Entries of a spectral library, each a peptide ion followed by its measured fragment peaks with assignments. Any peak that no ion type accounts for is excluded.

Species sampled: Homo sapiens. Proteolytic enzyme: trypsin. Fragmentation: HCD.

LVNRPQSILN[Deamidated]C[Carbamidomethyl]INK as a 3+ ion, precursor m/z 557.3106
185.166,100 (a(2)) | 729.383,90 (y(12)^2) | 779.418,33 (y(13)^2 M+1) | 261.157,33 (y(2)) | 778.918,31 (y(13)^2) | 213.161,28 (b(2)) | 129.103,28 (y(1)-H2O) | 762.386,25 (y(6)) | 649.300,18 (y(5)) | 795.454,18 (b(7))
147.114,17 (y(1)) | 720.874,13 (y(12)-NH3^2) | 226.120,12 (int(PQ)) | 908.534,10 (b(8)) | 130.087,10 (y(1)-NH3) | 389.151,9 (int(LN[Deamidated]C[Carbamidomethyl])) | 244.131,9 (y(2)-NH3) | 271.153,8 (int(NR)) | 696.384,7 (b(12)-H2O^2) | 228.135,7 (int(IN))
777.443,7 (b(7)-H2O) | 374.240,7 (y(3)) | 767.456,6 (a(7)) | 398.228,6 (b(7)^2) | 496.264,6 (int(NRPQ)) | 1187.612,5 (y(10)) | 770.402,5 (y(13)-NH3^2)
Match confidence: near certain, 98%

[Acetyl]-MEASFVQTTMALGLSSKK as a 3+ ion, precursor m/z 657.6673
174.058,100 (b(1)) | 1136.630,90 (y(11)) | 303.100,88 (b(2)) | 146.063,86 (a(1)) | 619.377,55 (y(6)) | 624.336,50 (y(12)-NH3^2) | 120.081,50 (imm. F) | 803.497,49 (y(8)) | 799.936,48 (y(15)^2 M+1) | 1035.580,47 (y(10))
1264.697,47 (y(12)) | 682.379,39 (y(13)^2) | 934.537,38 (y(9)) | 799.427,34 (y(15)^2) | 449.272,31 (y(4)) | 623.844,28 (y(12)-H2O^2) | 834.946,27 (y(16)^2) | 235.108,27 (int(SF)) | 632.849,26 (y(12)^2) | 732.461,25 (y(7))
207.113,24 (int(SF-CO)) | 755.921,23 (y(14)^2) | 374.136,23 (b(3)) | 228.134,21 (int(VQ)) | 288.132,19 (int(ASF-H2O)) | 1247.678,19 (y(12)-NH3) | 1363.765,18 (y(13)) | 899.475,17 (y(17)^2) | 443.158,17 (b(4)-H2O) | 405.212,14 (int(ASFV))
173.091,14 (int(EA-CO)) | 673.373,13 (y(13)-H2O^2) | 129.102,8 (y(1)-H2O) | 306.143,8 (int(ASF)) | 219.148,8 (int(FV-CO)) | 890.467,7 (y(17)-H2O^2) | 334.175,7 (int(SFV)) | 183.075,7 (int(EA-H2O)) | 790.420,6 (y(15)-H2O^2) | 568.819,6 (y(11)^2)
201.087,6 (int(EA)) | 826.438,6 (y(16)-NH3^2) | 562.353,5 (y(5)) | 362.236,5 (y(3)) | 275.207,5 (y(2)) | 147.112,4 (y(1)) | 247.142,4 (int(FV))
Match confidence: near certain, 99%

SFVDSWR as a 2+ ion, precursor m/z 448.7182
207.113,100 (a(2)) | 662.325,70 (y(5)) | 563.257,42 (y(4)) | 120.081,32 (imm. F) | 235.107,21 (b(2)) | 175.119,15 (y(1)) | 159.092,11 (imm. W) | 158.092,4 (y(1)-NH3) | 274.118,4 (int(SW)) | 344.171,2 (y(2)-NH3)
809.393,2 (y(6)) | 431.203,1 (y(3)-NH3) | 545.247,1 (y(4)-H2O)
Match confidence: very likely, 95%

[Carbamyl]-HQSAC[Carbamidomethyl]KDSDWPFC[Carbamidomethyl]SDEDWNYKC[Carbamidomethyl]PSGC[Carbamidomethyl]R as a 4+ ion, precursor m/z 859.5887
576.256,100 (y(5)) | 736.284,80 (y(6)) | 864.381,39 (y(7)) | 1089.434,32 (y(17)^2) | 967.365,23 (y(15)^2) | 1027.440,23 (y(8)) | 1327.564,21 (y(10)) | 1141.493,19 (y(9)) | 1041.408,18 (y(16)^2 M+1) | 245.129,17 (int(PF))
405.160,17 (int(PFC[Carbamidomethyl])) | 887.355,15 (y(14)^2) | 1241.468,14 (b(10)-NH3) | 1040.906,13 (y(16)^2) | 1055.377,12 (b(9)-NH3) | 1442.581,11 (y(11)) | 392.174,11 (y(3)) | 292.103,11 (b(2)-NH3) | 432.695,10 (y(7)^2) | 664.287,6 (y(10)^2)
1124.460,6 (y(9)-NH3) | 726.619,6 (y(17)^3) | 853.310,6 (b(7)-NH3) | 786.321,6 (y(12)^2) | 379.137,6 (b(3)-NH3) | 1072.413,6 (b(9)) | 479.199,6 (y(4)) | 610.208,5 (b(5)-NH3) | 1773.703,5 (y(14)) | 292.165,5 (int(YK))
1182.458,5 (y(18)^2) | 627.230,5 (b(5)) | 721.792,4 (y(11)^2) | 309.130,4 (b(2))
Match confidence: near certain, 99%

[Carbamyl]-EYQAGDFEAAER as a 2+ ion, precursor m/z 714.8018
965.429,100 (y(9)) | 894.392,90 (y(8)) | 292.128,47 (int(YQ)) | 722.344,27 (y(6)) | 446.234,17 (y(4)) | 1093.488,16 (y(10)) | 336.118,14 (b(2)) | 538.243,14 (y(10)-H2O^2) | 1076.462,14 (y(10)-NH3) | 837.370,13 (y(7))
535.213,11 (b(4)) | 575.276,11 (y(5)) | 464.176,11 (b(3)) | 363.165,9 (int(YQA)) | 1256.548,7 (y(11)) | 375.199,7 (y(3)) | 304.161,6 (y(2)) | 200.102,4 (int(QA)) | 620.266,4 (y(11)-NH3^2) | 318.108,3 (b(2)-H2O)
628.777,3 (y(11)^2) | 1075.474,3 (y(10)-H2O) | 518.185,2 (b(4)-NH3) | 947.425,2 (y(9)-H2O) | 446.167,2 (b(3)-H2O) | 447.152,2 (b(3)-NH3) | 547.249,2 (y(10)^2) | 308.124,2 (a(2)) | 876.381,2 (y(8)-H2O)
Match confidence: near certain, 99%